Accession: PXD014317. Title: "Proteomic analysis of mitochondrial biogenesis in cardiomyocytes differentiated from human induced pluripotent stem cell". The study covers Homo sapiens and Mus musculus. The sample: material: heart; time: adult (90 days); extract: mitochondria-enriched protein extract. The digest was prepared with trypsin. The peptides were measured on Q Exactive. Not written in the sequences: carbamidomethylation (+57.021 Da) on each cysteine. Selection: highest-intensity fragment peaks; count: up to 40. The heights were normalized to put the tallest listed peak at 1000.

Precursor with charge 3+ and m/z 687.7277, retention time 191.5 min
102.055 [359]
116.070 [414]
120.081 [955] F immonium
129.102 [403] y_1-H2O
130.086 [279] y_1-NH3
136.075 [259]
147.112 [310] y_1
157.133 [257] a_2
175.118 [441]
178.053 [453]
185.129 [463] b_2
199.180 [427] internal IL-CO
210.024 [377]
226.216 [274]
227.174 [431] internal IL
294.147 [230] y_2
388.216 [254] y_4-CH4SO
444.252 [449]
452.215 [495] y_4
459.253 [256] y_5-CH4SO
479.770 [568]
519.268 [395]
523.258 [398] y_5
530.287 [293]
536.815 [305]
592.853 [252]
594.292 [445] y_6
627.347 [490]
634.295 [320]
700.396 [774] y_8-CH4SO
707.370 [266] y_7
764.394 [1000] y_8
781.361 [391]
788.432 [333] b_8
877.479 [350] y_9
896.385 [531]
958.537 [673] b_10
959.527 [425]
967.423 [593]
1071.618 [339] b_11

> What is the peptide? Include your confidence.
IAAQGFTVVAILLGLAASAM[Oxidation]K
Match probability: 99%
Also possible: none